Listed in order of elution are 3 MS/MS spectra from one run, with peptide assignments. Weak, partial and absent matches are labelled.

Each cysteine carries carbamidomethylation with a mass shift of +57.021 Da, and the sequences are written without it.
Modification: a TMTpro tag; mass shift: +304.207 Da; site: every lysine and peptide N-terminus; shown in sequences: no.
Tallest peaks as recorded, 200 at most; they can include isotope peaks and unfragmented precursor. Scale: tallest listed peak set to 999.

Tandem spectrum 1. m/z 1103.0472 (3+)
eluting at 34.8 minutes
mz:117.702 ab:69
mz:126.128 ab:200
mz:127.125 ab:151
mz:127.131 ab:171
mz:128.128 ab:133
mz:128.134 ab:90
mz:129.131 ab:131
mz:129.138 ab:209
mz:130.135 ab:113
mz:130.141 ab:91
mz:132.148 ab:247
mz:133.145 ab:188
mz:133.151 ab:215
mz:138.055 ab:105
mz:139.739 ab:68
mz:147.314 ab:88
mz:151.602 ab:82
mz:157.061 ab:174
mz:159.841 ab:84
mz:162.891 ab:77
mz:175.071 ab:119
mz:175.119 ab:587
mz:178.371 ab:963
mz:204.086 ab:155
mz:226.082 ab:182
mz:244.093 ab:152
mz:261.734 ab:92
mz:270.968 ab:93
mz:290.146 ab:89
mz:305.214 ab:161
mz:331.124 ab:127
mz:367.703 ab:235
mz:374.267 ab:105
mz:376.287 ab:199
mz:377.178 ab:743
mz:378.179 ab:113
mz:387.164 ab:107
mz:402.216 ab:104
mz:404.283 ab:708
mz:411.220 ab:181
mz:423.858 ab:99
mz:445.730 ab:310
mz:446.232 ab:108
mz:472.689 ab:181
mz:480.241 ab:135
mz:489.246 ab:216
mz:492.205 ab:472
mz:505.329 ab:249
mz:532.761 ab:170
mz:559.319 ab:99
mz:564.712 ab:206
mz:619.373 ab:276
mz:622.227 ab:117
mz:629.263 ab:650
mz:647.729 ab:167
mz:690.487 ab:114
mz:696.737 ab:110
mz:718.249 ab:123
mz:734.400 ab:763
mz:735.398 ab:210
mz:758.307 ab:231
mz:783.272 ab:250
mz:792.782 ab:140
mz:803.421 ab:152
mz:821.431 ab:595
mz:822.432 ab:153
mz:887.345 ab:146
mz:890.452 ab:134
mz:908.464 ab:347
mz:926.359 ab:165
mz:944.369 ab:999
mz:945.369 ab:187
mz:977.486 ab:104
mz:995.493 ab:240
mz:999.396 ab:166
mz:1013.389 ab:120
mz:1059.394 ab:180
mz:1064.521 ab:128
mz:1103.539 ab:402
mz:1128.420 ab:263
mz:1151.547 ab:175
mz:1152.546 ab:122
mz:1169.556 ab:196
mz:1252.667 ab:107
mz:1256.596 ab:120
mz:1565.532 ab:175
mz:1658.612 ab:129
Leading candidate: VTNDSSSSSSSS[+79.9663]S[+79.9663]SDSDS[+79.9663]DGEEHDSDR
P(correct): 0.35
Other candidates: VTNDSSSSSSS[+79.9663]S[+79.9663]SSDSDS[+79.9663]DGEEHDSDR 0.30; VTNDSSSSSSS[+79.9663]SS[+79.9663]SDSDS[+79.9663]DGEEHDSDR 0.30
Same sequence; the site is what is uncertain.
Neutral mass: 3306.120 Da
Assigned peaks, assuming the first: [(126.13, "reporter ion"), (127.13, "reporter ion"), (127.13, "reporter ion"), (128.13, "reporter ion"), (128.13, "reporter ion"), (129.13, "reporter ion"), (129.14, "reporter ion"), (130.14, "reporter ion"), (130.14, "reporter ion"), (132.15, "reporter ion"), (133.15, "reporter ion"), (133.15, "reporter ion"), (157.06, "internal-SS-H2O"), (175.07, "internal-SS"), (175.12, "y1"), (290.15, "y2"), (305.21, "intact tag"), (331.12, "internal-TND"), (376.29, "a1"), (377.18, "y3"), (378.18, "y3 isotope"), (404.28, "b1"), (472.69, "y8(2+)"), (492.21, "y4"), (505.33, "b2"), (564.71, "y10-H3PO4(2+)"), (619.37, "b3"), (622.23, "y11-H3PO4(2+)"), (629.26, "y5"), (734.40, "b4"), (735.40, "b4 isotope"), (758.31, "y6"), (803.42, "b5-H2O"), (821.43, "b5"), (822.43, "b5 isotope"), (887.35, "y7"), (890.45, "b6-H2O"), (908.46, "b6"), (926.36, "y8-H2O"), (944.37, "y8"), (945.37, "y8 isotope"), (977.49, "b7-H2O"), (995.49, "b7"), (1059.39, "y9"), (1064.52, "b8-H2O"), (1128.42, "y10-H3PO4"), (1151.55, "b9-H2O"), (1152.55, "b9-H2O isotope"), (1169.56, "b9"), (1256.60, "b10")]

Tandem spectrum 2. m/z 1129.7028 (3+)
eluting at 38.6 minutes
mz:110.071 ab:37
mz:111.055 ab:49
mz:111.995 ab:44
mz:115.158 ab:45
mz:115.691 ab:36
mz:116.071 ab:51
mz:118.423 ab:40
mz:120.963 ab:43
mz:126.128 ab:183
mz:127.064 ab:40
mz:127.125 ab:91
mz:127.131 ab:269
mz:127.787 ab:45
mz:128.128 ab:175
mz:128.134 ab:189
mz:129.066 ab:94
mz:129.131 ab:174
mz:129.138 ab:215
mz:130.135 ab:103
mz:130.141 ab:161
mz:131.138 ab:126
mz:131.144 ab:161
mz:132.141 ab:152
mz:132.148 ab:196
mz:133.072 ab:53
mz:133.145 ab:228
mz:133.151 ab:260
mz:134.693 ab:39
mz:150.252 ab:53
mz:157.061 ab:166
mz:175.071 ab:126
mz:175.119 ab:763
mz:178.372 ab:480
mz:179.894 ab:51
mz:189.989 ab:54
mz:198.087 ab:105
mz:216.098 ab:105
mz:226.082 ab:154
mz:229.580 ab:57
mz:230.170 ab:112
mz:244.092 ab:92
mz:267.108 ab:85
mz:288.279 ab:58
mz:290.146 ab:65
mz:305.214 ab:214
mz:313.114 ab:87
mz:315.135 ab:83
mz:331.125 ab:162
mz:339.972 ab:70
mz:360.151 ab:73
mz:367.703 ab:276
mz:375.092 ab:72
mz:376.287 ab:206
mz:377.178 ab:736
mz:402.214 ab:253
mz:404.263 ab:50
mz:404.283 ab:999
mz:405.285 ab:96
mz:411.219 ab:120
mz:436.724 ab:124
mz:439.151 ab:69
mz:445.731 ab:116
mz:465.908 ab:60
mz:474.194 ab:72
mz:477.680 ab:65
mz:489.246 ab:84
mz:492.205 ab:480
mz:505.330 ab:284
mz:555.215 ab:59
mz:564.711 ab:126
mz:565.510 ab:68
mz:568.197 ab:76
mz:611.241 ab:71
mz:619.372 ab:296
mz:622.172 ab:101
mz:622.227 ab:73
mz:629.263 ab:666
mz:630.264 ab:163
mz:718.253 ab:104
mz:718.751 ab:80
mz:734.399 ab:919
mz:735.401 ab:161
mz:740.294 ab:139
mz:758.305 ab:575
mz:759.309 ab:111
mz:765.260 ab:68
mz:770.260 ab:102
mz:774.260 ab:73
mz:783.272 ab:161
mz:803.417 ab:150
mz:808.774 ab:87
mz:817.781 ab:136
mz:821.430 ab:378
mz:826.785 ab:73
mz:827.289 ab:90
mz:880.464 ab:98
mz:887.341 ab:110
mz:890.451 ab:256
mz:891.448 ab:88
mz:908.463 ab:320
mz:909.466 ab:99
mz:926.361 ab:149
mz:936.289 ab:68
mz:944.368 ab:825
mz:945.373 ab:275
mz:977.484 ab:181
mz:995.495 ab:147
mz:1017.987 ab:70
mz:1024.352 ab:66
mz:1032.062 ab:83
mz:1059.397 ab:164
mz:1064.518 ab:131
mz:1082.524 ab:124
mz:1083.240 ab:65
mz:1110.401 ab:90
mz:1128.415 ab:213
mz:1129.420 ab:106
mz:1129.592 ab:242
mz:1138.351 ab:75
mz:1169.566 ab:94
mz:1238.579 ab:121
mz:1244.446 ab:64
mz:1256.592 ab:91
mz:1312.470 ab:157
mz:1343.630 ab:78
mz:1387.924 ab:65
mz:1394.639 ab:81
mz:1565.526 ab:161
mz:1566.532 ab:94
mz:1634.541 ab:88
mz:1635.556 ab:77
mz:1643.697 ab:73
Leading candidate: VTNDSSSSSSSS[+79.9663]SS[+79.9663]DS[+79.9663]DS[+79.9663]DGEEHDSDR
P(correct): 0.35
Other candidates: VTNDSSSSSSSSS[+79.9663]S[+79.9663]DS[+79.9663]DS[+79.9663]DGEEHDSDR 0.35; VTNDSSSSSSSS[+79.9663]S[+79.9663]SDS[+79.9663]DS[+79.9663]DGEEHDSDR 0.20; VTNDSSSSSSSS[+79.9663]S[+79.9663]S[+79.9663]DSDS[+79.9663]DGEEHDSDR 0.10
Same sequence; the site is what is uncertain.
Neutral mass: 3386.087 Da
Assigned peaks, assuming the first: [(110.07, "immonium H"), (126.13, "reporter ion"), (127.13, "reporter ion"), (127.13, "reporter ion"), (128.13, "reporter ion"), (128.13, "reporter ion"), (129.13, "reporter ion"), (129.14, "reporter ion"), (130.14, "reporter ion"), (130.14, "reporter ion"), (131.14, "reporter ion"), (131.14, "reporter ion"), (132.14, "reporter ion"), (132.15, "reporter ion"), (133.15, "reporter ion"), (133.15, "reporter ion"), (157.06, "internal-SS-H2O"), (175.07, "internal-SS"), (175.12, "y1"), (198.09, "internal-TN-H2O"), (216.10, "internal-TN"), (267.11, "internal-EH"), (290.15, "y2"), (305.21, "intact tag"), (313.11, "internal-TND-H2O"), (315.14, "y5(2+)"), (331.13, "internal-TND"), (360.15, "y3-NH3"), (376.29, "a1"), (377.18, "y3"), (404.28, "b1"), (405.29, "b1 isotope"), (474.19, "y4-H2O"), (492.21, "y4"), (505.33, "b2"), (564.71, "y10-H3PO4(2+)"), (619.37, "b3"), (622.23, "y11-H3PO4(2+)"), (629.26, "y5"), (630.26, "y5 isotope"), (734.40, "b4"), (735.40, "b4 isotope"), (740.29, "y6-H2O"), (758.31, "y6"), (759.31, "y6 isotope"), (803.42, "b5-H2O"), (821.43, "b5"), (880.46, "a6"), (887.34, "y7"), (890.45, "b6-H2O"), (891.45, "b6-H2O isotope"), (908.46, "b6"), (909.47, "b6 isotope"), (926.36, "y8-H2O"), (944.37, "y8"), (945.37, "y8 isotope"), (977.48, "b7-H2O"), (995.50, "b7"), (1059.40, "y9"), (1064.52, "b8-H2O"), (1082.52, "b8"), (1169.57, "b9"), (1238.58, "b10-H2O"), (1256.59, "b10"), (1343.63, "b11")]

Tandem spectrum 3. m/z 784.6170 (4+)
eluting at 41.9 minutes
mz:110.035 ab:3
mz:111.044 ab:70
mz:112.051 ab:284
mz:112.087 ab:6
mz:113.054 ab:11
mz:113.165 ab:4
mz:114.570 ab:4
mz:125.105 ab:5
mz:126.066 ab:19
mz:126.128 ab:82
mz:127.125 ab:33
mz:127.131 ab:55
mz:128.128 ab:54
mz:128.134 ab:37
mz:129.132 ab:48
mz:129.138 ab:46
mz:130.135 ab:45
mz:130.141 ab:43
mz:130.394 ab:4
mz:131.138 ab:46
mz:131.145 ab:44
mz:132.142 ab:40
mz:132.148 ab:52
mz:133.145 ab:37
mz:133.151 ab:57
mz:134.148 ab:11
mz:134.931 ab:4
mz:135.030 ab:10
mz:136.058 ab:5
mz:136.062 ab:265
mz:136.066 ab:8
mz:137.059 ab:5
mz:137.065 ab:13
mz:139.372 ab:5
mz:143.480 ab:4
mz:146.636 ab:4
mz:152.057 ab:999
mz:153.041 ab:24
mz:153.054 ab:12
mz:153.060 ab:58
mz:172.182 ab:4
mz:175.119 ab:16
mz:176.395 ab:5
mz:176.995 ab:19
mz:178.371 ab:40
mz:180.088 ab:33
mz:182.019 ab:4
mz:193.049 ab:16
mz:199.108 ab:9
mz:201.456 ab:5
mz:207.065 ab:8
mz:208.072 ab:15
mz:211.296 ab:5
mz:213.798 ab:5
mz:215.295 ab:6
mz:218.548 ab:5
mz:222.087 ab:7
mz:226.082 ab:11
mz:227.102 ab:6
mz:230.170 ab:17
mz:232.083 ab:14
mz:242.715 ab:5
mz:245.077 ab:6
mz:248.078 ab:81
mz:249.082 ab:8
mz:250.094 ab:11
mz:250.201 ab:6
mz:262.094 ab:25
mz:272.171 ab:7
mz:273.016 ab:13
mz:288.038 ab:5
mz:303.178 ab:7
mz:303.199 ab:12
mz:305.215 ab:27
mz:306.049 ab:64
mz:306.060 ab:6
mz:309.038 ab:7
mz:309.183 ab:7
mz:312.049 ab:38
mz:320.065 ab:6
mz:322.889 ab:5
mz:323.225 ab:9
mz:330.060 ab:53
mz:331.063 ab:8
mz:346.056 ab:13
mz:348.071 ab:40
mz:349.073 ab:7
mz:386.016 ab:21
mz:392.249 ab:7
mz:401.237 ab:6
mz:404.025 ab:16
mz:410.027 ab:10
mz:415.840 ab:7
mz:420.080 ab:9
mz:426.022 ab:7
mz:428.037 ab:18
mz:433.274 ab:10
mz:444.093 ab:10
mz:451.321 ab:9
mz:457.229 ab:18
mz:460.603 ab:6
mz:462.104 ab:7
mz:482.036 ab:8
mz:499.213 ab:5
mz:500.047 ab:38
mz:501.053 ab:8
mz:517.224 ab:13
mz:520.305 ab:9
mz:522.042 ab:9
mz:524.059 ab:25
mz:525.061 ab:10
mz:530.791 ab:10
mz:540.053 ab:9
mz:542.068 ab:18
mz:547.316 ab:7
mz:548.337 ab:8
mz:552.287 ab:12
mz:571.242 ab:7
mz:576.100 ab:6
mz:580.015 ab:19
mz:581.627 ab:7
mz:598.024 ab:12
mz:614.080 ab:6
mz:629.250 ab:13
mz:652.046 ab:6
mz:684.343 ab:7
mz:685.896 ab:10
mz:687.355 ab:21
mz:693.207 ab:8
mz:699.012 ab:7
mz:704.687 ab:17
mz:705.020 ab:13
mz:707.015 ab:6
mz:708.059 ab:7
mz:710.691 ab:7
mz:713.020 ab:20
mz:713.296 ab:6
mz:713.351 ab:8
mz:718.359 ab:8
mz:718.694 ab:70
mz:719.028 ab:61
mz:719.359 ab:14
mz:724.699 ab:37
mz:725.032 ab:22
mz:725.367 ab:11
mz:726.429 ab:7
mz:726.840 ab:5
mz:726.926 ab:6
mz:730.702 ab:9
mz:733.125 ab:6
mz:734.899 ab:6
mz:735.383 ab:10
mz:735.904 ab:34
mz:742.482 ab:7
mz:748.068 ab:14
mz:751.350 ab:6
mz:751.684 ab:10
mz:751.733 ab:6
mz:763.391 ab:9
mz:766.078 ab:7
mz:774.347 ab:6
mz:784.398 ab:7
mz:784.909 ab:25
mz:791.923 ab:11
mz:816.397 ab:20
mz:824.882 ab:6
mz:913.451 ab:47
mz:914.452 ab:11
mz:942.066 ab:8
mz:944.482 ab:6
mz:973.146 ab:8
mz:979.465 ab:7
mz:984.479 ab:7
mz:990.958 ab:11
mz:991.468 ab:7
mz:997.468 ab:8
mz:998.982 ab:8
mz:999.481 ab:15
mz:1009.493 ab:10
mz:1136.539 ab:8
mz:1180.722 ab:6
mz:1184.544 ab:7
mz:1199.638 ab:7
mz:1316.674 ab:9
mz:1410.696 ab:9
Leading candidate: QNSESGEKNEGSES[+79.9663]APEGQAQQR
P(correct): 0.25
Other candidates: QNSESGEKNEGS[+79.9663]ESAPEGQAQQR 0.25
Same sequence; the site is what is uncertain.
Neutral mass: 3134.439 Da
Assigned peaks, assuming the first: [(112.09, "immonium R-NH3"), (126.13, "reporter ion"), (127.13, "reporter ion"), (127.13, "reporter ion"), (128.13, "reporter ion"), (128.13, "reporter ion"), (129.13, "reporter ion"), (129.14, "reporter ion"), (130.14, "reporter ion"), (130.14, "reporter ion"), (131.14, "reporter ion"), (131.15, "reporter ion"), (132.14, "reporter ion"), (132.15, "reporter ion"), (133.15, "reporter ion"), (133.15, "reporter ion"), (134.15, "reporter ion"), (175.12, "y1"), (303.18, "y2"), (305.22, "intact tag"), (433.27, "b1"), (457.23, "y8(2+)"), (547.32, "b2"), (687.36, "y6"), (734.90, "b8(2+)"), (763.39, "b4"), (791.92, "b9(2+)"), (816.40, "y7"), (913.45, "y8"), (914.45, "y8 isotope"), (984.48, "y9")]

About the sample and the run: The sample analysed here came from Mus musculus. enzyme=trypsin. Spectra were acquired by HCD fragmentation; the instrument was Orbitrap Fusion Lumos.